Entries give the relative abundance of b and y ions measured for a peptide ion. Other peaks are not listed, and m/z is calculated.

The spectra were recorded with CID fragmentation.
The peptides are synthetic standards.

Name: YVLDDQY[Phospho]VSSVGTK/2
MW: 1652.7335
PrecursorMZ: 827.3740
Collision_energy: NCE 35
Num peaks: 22
263.139 110 b2
305.182 150 y3
376.223 50 b3
404.250 50 y4
491.250 190 b4
524.739 40 y9++
578.314 340 y6
606.277 60 b5
639.766 50 y11++
677.383 290 y7
696.308 999 y12++
734.336 639 b6
745.842 80 y13++
920.412 260 y8
977.365 80 b7
1048.471 100 y9
1076.434 110 b8
1163.498 300 y10
1250.498 10 b10
1278.525 410 y11
1349.566 50 b11
1391.609 180 y12

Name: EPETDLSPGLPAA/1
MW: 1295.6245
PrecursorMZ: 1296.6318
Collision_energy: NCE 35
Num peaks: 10
525.303 360 y6
612.335 110 y7
685.304 20 b6
772.336 90 b7
840.446 30 y9
926.410 40 b9
941.494 20 y10
1039.494 999 b10
1136.547 20 b11
1207.584 120 b12

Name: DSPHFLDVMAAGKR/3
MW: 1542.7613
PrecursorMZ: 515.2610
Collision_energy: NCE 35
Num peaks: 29
175.119 151 y1
203.066 91 b2
216.140 91 y4++
251.658 212 y5++
303.214 30 y2
317.179 182 y6++
349.169 61 b6++
360.235 424 y3
366.713 575 y7++
424.226 121 y8++
431.272 545 y4
437.178 61 b4
456.217 182 b8++
480.768 333 y9++
502.310 938 y5
521.737 61 b9++
554.303 545 y10++
557.255 121 b10++
584.246 61 b5
592.774 30 b11++
622.832 545 y11++
633.350 333 y6
671.358 999 y12++
685.332 30 b13++
697.330 61 b6
812.357 242 b7
847.445 30 y8
911.426 303 b8
1042.466 61 b9

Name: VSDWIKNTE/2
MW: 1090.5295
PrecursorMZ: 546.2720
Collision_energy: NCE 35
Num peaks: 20
187.108 163 b2
249.108 122 y2
302.135 265 b3
363.151 61 y3
365.200 184 b6++
395.708 41 y6++
422.222 41 b7++
453.222 326 y7++
472.745 204 b8++
488.214 428 b4
491.246 999 y4
496.738 82 y8++
601.298 489 b5
604.330 897 y5
729.393 163 b6
790.409 387 y6
843.436 204 b7
905.436 652 y7
944.484 489 b8
992.468 143 y8

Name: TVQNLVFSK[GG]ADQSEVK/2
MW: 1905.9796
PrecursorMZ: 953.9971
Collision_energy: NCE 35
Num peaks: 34
329.182 30 b3
375.224 20 y3
443.225 40 b4
462.256 110 y4
509.762 40 y8++
556.309 180 b5
590.314 180 y5
626.812 30 y10++
655.377 110 b6
676.346 20 y11++
705.341 250 y6
723.373 10 b12++
732.888 20 y12++
776.378 350 y7
789.910 110 y13++
802.446 80 b7
831.410 20 b14++
853.939 250 y14++
880.944 40 b15++
889.478 70 b8
903.473 20 y15++
1018.516 210 y8
1105.548 569 y9
1131.616 80 b9
1202.653 50 b10
1252.617 999 y10
1317.680 140 b11
1351.685 400 y11
1445.738 60 b12
1464.769 60 y12
1532.770 30 b13
1578.812 60 y13
1661.813 40 b14
1760.881 40 b15

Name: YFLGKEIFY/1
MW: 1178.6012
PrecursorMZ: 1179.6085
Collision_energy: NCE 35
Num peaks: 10
424.223 30 b3
481.245 20 b4
609.340 120 b5
699.371 40 y5
738.382 290 b6
756.393 130 y6
851.466 889 b7
869.477 130 y7
998.535 999 b8
1016.545 30 y8

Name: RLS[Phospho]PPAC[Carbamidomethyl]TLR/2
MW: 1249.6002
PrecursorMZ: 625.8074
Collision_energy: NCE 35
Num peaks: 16
270.192 70 b2
288.203 20 y2
389.251 20 y3
407.716 10 y7++
431.686 10 b7++
437.191 30 b3
482.210 20 b8++
534.244 10 b4
538.752 20 b9++
549.281 10 y4
702.333 10 b6
717.371 10 y6
814.424 999 y7
963.412 20 b8
981.422 30 y8
1076.496 20 b9